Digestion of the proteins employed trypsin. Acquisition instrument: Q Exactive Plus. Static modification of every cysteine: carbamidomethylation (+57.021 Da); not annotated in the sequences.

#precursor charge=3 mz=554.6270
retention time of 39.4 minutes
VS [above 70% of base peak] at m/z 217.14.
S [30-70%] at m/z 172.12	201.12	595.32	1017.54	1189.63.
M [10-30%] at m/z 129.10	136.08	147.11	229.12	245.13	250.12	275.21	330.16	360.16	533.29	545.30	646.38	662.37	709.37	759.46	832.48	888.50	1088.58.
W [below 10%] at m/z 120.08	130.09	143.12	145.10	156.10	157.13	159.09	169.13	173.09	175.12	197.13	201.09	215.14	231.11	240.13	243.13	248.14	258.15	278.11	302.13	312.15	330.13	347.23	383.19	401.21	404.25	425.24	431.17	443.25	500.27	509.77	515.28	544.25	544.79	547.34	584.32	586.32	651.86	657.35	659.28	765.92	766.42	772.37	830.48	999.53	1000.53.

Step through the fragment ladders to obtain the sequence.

The precursor at m/z 554.6270, charge 3+, has a neutral mass of 1660.859 Da.

The y ladder begins at 19.018 (water plus a proton) and is read from the C-terminus:
y1 147.11: +128.09 = K
y2 275.21: +128.10 = K
y3 404.25: +129.04 = E
y4 533.29: +129.04 = E
y5 646.38: +113.09 = L/I
y6 759.46: +113.08 = L/I
y7 888.50: +129.04 = E
y8 1017.54: +129.04 = E
y9 1088.58: +71.04 = A
y10 1189.63: +101.05 = T
Taking the last y ion from MH+ leaves 472.24 = unidentified residues

b ions, from the N-terminus, starting at a proton (1.007):
b2 245.13: +244.12 = a mass that would fit F + P, or L/I + M
b3 360.16: +115.03 = D

The complement of y 1189.63 lies 113.08 from b 360.16: L/I

That gives [244.12 Da]DLTAEELLEEKK; these steps do not settle the rest. Read L as L or I.

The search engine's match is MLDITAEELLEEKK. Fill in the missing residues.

Gap 244.12 -> ML (244.125)
Calculated mass 1660.859 Da; observed 1660.859 Da.

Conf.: 99%
Assigned peaks: 147.11 -> y1 | 275.21 -> y2 | 404.25 -> y3 | 533.29 -> y4 | 646.38 -> y5 | 759.46 -> y6 | 888.50 -> y7 | 1017.54 -> y8 | 1088.58 -> y9 | 544.79 -> y9++ | 1189.63 -> y10 | 595.32 -> y10++ | 651.86 -> y11++ | 709.37 -> y12++ | 765.92 -> y13++ | 245.13 -> b2 | 360.16 -> b3 | 129.10 -> y1-H2O | 130.09 -> y1-NH3 | 515.28 -> y4-H2O | 258.15 -> y4-H2O++ | 999.53 -> y8-H2O | 500.27 -> y8-H2O++ | 586.32 -> y10-H2O++ | 217.14 -> a2 | 145.10 -> internal TA-CO | 173.09 -> internal TA | 197.13 -> internal IT-H2O | 201.09 -> internal AE | 201.12 -> internal LD-CO | 215.14 -> internal IT | 229.12 -> internal LD | 243.13 -> internal EL | 302.13 -> internal TAE | 312.15 -> internal DIT-H2O | 330.13 -> internal AEE | 330.16 -> internal DIT | 443.25 -> internal LDIT | 766.42 -> y13++ 13C | 1000.53 -> y8-H2O 13C